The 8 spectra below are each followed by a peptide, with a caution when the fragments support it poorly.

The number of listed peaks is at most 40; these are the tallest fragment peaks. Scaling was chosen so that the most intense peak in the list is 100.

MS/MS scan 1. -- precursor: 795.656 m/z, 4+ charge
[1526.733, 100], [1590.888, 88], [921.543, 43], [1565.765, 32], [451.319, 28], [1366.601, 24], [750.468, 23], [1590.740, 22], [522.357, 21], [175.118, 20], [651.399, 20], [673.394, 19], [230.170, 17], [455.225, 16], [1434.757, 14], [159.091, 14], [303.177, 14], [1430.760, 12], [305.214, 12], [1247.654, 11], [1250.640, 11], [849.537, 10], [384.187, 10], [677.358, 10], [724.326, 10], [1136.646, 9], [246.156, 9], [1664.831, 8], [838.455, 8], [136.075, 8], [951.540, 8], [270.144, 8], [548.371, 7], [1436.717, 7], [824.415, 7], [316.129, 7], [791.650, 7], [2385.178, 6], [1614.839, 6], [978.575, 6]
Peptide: (tmtpro)-RPDFASSGQWEVYTQSN(deam)GK(tmtpro)EQR
Certainty: strong, 90%
Close rivals: -
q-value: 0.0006
Observed mass: 3178.595 Da
Order taken from the database: R1-D3, F4-Q9, Y13-N17, G18-E20
Marked peaks:
[1526.733, 100] unknown, [1590.888, 88] unknown, [921.543, 43] y5, [1565.765, 32] b11, [451.319, 28] unknown, [1366.601, 24] unknown, [750.468, 23] unknown, [1590.740, 22] unknown, [522.357, 21] unknown, [175.118, 20] y1, [651.399, 20] unknown, [673.394, 19] b3, [230.170, 17] unknown, [455.225, 16] unknown, [1434.757, 14] unknown, [159.091, 14] imm W, [303.177, 14] y2, [1430.760, 12] unknown, [305.214, 12] tag ion, [1247.654, 11] unknown, [1250.640, 11] b9, [849.537, 10] unknown, [384.187, 10] unknown, [677.358, 10] unknown, [724.326, 10] unknown, [1136.646, 9] unknown, [246.156, 9] unknown, [1664.831, 8] b12, [838.455, 8] unknown, [136.075, 8] imm Y, [951.540, 8] unknown, [270.144, 8] unknown, [548.371, 7] unknown, [1436.717, 7] b10, [824.415, 7] unknown, [316.129, 7] unknown, [791.650, 7] unknown, [2385.178, 6] unknown, [1614.839, 6] y11, [978.575, 6] unknown

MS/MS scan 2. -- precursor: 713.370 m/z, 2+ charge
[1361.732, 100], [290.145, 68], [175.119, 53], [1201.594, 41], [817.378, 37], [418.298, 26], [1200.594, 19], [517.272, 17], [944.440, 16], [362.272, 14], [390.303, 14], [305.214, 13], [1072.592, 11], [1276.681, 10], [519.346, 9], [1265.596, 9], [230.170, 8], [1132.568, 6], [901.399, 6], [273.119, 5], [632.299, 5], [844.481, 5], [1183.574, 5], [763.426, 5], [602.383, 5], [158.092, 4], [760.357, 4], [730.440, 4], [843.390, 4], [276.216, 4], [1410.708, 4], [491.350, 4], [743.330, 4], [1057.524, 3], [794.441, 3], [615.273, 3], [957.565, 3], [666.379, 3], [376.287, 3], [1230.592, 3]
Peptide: (tmtpro)-ITM(ox)QNLN(deam)DR
Certainty: moderate, 70%
Close rivals: (tmtpro)-ITM(ox)QN(deam)LNDR - very weak, 20%; (tmtpro)-LTM(ox)QN(deam)LNDR - very weak, 10%
Observed mass: 1424.725 Da
Marked peaks for the first candidate:
[1361.732, 100] unknown, [290.145, 68] y2, [175.119, 53] y1, [1201.594, 41] unknown, [817.378, 37] unknown, [418.298, 26] b1, [1200.594, 19] unknown, [517.272, 17] unknown, [944.440, 16] y8-CH4SO, [362.272, 14] unknown, [390.303, 14] a1, [305.214, 13] tag ion, [1072.592, 11] b7-CH4SO, [1276.681, 10] unknown, [519.346, 9] b2, [1265.596, 9] unknown, [230.170, 8] unknown, [1132.568, 6] unknown, [901.399, 6] unknown, [273.119, 5] y2-NH3, [632.299, 5] y5, [844.481, 5] b5-CH4SO, [1183.574, 5] unknown, [763.426, 5] unknown, [602.383, 5] b3-CH4SO, [158.092, 4] y1-NH3, [760.357, 4] y6, [730.440, 4] b4-CH4SO, [843.390, 4] y7-CH4SO, [276.216, 4] unknown, [1410.708, 4] unknown, [491.350, 4] a2, [743.330, 4] y6-NH3, [1057.524, 3] unknown, [794.441, 3] b4, [615.273, 3] y5-NH3, [957.565, 3] b6-CH4SO, [666.379, 3] b3, [376.287, 3] unknown, [1230.592, 3] unknown

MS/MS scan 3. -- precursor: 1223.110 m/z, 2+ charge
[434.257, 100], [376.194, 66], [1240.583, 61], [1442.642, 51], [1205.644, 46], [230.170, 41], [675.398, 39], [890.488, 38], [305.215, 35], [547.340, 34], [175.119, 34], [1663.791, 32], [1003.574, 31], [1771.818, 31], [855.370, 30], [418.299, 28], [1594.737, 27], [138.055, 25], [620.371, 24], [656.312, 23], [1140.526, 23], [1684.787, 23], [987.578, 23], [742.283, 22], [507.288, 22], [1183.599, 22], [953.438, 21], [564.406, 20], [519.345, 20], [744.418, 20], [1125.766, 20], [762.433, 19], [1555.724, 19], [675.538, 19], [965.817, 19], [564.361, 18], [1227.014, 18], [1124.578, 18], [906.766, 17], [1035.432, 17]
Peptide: (tmtpro)-ELQSQISDTSVVLSM(diox)DNSR
Certainty: strong, 85%
Close rivals: -
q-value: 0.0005
Observed mass: 2444.205 Da
Order taken from the database: S7-D8, T9-V11, V12-D16, N17-S18
Marked peaks:
[434.257, 100] b1, [376.194, 66] y3, [1240.583, 61] y11, [1442.642, 51] y13, [1205.644, 46] b8, [230.170, 41] unknown, [675.398, 39] b3, [890.488, 38] b5, [305.215, 35] tag ion, [547.340, 34] b2, [175.119, 34] y1, [1663.791, 32] unknown, [1003.574, 31] b6, [1771.818, 31] unknown, [855.370, 30] unknown, [418.299, 28] unknown, [1594.737, 27] unknown, [138.055, 25] unknown, [620.371, 24] unknown, [656.312, 23] unknown, [1140.526, 23] unknown, [1684.787, 23] unknown, [987.578, 23] unknown, [742.283, 22] unknown, [507.288, 22] unknown, [1183.599, 22] unknown, [953.438, 21] y8, [564.406, 20] unknown, [519.345, 20] a2, [744.418, 20] b4-H2O, [1125.766, 20] unknown, [762.433, 19] b4, [1555.724, 19] y14, [675.538, 19] unknown, [965.817, 19] unknown, [564.361, 18] unknown, [1227.014, 18] unknown, [1124.578, 18] unknown, [906.766, 17] unknown, [1035.432, 17] unknown

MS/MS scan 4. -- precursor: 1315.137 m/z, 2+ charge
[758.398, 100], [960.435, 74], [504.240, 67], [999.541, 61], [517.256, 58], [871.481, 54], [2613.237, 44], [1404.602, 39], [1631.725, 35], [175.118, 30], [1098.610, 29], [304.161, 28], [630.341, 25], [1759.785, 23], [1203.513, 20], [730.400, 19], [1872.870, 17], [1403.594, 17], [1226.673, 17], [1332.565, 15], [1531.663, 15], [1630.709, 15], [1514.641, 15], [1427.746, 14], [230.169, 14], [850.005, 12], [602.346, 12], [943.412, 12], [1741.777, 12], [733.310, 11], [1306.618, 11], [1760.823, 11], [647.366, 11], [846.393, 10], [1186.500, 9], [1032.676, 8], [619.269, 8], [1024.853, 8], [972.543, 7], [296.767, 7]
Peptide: none found
Observed mass: 2628.259 Da

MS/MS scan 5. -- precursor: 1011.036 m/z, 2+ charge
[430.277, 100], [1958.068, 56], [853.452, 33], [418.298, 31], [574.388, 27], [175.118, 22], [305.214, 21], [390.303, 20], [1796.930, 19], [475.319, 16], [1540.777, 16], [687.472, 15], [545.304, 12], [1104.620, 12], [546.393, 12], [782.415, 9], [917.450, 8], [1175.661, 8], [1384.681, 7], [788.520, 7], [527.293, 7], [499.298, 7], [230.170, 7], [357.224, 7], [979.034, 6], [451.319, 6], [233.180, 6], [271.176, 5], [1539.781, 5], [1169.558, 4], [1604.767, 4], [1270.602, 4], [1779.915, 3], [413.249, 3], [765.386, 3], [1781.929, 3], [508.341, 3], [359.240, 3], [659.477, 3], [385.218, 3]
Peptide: (tmtpro)-IGVLTSGGDAQGMNAAVR
Certainty: strong, 85%
Close rivals: -
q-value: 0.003
Observed mass: 2020.057 Da
Order taken from the database: S6-D9, Q11-V17
Marked peaks:
[430.277, 100] unknown, [1958.068, 56] unknown, [853.452, 33] unknown, [418.298, 31] b1, [574.388, 27] b3, [175.118, 22] y1, [305.214, 21] tag ion, [390.303, 20] a1, [1796.930, 19] unknown, [475.319, 16] b2, [1540.777, 16] unknown, [687.472, 15] b4, [545.304, 12] unknown, [1104.620, 12] b9, [546.393, 12] a3, [782.415, 9] unknown, [917.450, 8] unknown, [1175.661, 8] b10, [1384.681, 7] unknown, [788.520, 7] b5, [527.293, 7] unknown, [499.298, 7] unknown, [230.170, 7] unknown, [357.224, 7] unknown, [979.034, 6] unknown, [451.319, 6] unknown, [233.180, 6] unknown, [271.176, 5] unknown, [1539.781, 5] unknown, [1169.558, 4] unknown, [1604.767, 4] unknown, [1270.602, 4] unknown, [1779.915, 3] unknown, [413.249, 3] unknown, [765.386, 3] unknown, [1781.929, 3] unknown, [508.341, 3] unknown, [359.240, 3] unknown, [659.477, 3] a4, [385.218, 3] unknown

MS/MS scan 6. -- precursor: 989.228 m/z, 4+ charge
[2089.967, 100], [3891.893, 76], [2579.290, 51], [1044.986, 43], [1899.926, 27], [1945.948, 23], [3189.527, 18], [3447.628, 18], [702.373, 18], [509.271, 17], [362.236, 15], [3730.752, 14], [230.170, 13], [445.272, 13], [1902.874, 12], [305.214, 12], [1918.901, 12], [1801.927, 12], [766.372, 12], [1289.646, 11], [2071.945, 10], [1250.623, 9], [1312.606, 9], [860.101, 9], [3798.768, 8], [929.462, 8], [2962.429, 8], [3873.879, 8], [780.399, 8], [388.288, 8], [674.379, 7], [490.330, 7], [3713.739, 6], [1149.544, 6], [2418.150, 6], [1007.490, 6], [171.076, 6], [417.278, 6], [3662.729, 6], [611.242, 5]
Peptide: (tmtpro)-GM(ox)P(ox)GSP(ox)GGPGNDGK(tmtpro)P(ox)GPP(ox)GSQGESGRP(ox)GPP(ox)GPSGPR
Certainty: very weak, 15%
Close rivals: (tmtpro)-GM(ox)P(ox)GSPGGP(ox)GNDGK(tmtpro)P(ox)GPP(ox)GSQGESGRP(ox)GPP(ox)GPSGPR - very weak, 15%
Observed mass: 3952.883 Da
Marked peaks for the first candidate:
[2089.967, 100] unknown, [3891.893, 76] unknown, [2579.290, 51] unknown, [1044.986, 43] y22²⁺, [1899.926, 27] unknown, [1945.948, 23] unknown, [3189.527, 18] unknown, [3447.628, 18] unknown, [702.373, 18] b5-CH4SO, [509.271, 17] b2, [362.236, 15] b1, [3730.752, 14] unknown, [230.170, 13] unknown, [445.272, 13] b2-CH4SO, [1902.874, 12] unknown, [305.214, 12] tag ion, [1918.901, 12] y20, [1801.927, 12] b14-CH4SO, [766.372, 12] b5, [1289.646, 11] y24²⁺, [2071.945, 10] y22-NH3, [1250.623, 9] y13, [1312.606, 9] b12-CH4SO, [860.101, 9] y24³⁺, [3798.768, 8] unknown, [929.462, 8] b8-CH4SO, [2962.429, 8] unknown, [3873.879, 8] unknown, [780.399, 8] y8, [388.288, 8] unknown, [674.379, 7] unknown, [490.330, 7] unknown, [3713.739, 6] unknown, [1149.544, 6] unknown, [2418.150, 6] unknown, [1007.490, 6] unknown, [171.076, 6] unknown, [417.278, 6] unknown, [3662.729, 6] unknown, [611.242, 5] unknown

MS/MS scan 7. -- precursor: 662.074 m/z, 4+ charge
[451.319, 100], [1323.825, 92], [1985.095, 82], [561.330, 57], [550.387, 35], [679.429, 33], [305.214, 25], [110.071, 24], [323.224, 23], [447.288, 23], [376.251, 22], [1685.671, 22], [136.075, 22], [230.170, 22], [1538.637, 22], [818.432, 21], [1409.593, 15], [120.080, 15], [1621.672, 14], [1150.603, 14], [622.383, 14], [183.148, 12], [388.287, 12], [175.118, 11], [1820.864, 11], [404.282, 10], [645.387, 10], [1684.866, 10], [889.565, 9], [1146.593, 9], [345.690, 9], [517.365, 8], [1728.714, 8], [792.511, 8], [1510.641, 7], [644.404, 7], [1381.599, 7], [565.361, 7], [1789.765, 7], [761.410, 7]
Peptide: (tmtpro)-AANEAGYFNEEM(ox)APIEVK(tmtpro) and a calcium ion in place of two protons (+37.947 Da), position not fixed by the fragments
Certainty: strong, 90%
Close rivals: -
Observed mass: 2644.267 Da
Marked peaks:
[451.319, 100] y1, [1323.825, 92] unknown, [1985.095, 82] unknown, [561.330, 57] b3, [550.387, 35] y2, [679.429, 33] y3, [305.214, 25] tag ion, [110.071, 24] unknown, [323.224, 23] unknown, [447.288, 23] b2, [376.251, 22] b1, [1685.671, 22] b12, [136.075, 22] imm Y, [230.170, 22] unknown, [1538.637, 22] b11, [818.432, 21] b6, [1409.593, 15] b10, [120.080, 15] imm F, [1621.672, 14] b12-CH4SO, [1150.603, 14] unknown, [622.383, 14] unknown, [183.148, 12] unknown, [388.287, 12] unknown, [175.118, 11] unknown, [1820.864, 11] y13-CH4SO, [404.282, 10] unknown, [645.387, 10] unknown, [1684.866, 10] unknown, [889.565, 9] y5, [1146.593, 9] unknown, [345.690, 9] unknown, [517.365, 8] unknown, [1728.714, 8] unknown, [792.511, 8] y4, [1510.641, 7] a11, [644.404, 7] unknown, [1381.599, 7] a10, [565.361, 7] unknown, [1789.765, 7] b14-CH4SO, [761.410, 7] b5

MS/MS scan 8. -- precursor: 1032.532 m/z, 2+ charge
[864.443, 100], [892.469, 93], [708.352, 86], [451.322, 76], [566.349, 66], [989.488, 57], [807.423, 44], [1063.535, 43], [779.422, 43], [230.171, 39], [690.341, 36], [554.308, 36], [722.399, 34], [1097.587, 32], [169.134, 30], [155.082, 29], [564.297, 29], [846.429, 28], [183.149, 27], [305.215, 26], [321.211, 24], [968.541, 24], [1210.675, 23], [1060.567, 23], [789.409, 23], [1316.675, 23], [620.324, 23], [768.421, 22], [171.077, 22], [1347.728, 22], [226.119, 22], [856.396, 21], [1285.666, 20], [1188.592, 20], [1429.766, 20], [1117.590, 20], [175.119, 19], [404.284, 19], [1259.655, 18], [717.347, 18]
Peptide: [+304.2071]-GTFASLSELHC[+45.9877]DK[+304.2071] picked at isotope +2
Certainty: moderate, 75%
Close rivals: -
Observed mass: 2063.049 Da (M+2 peak)
Marked peaks:
[864.443, 100] unknown, [892.469, 93] unknown, [708.352, 86] unknown, [451.322, 76] y1, [566.349, 66] y2, [989.488, 57] unknown, [807.423, 44] unknown, [1063.535, 43] unknown, [779.422, 43] unknown, [230.171, 39] unknown, [690.341, 36] unknown, [554.308, 36] unknown, [722.399, 34] unknown, [1097.587, 32] b8, [169.134, 30] unknown, [155.082, 29] unknown, [564.297, 29] unknown, [846.429, 28] unknown, [183.149, 27] unknown, [305.215, 26] tag ion, [321.211, 24] unknown, [968.541, 24] b7, [1210.675, 23] b9, [1060.567, 23] unknown, [789.409, 23] unknown, [1316.675, 23] unknown, [620.324, 23] unknown, [768.421, 22] b5, [171.077, 22] unknown, [1347.728, 22] b10, [226.119, 22] unknown, [856.396, 21] unknown, [1285.666, 20] unknown, [1188.592, 20] unknown, [1429.766, 20] unknown, [1117.590, 20] unknown, [175.119, 19] unknown, [404.284, 19] unknown, [1259.655, 18] unknown, [717.347, 18] unknown

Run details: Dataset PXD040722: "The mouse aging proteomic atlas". The sample comes from Mus musculus. The protein sample was treated with trypsin for digestion. Tandem mass spectra were obtained on Orbitrap Fusion Lumos.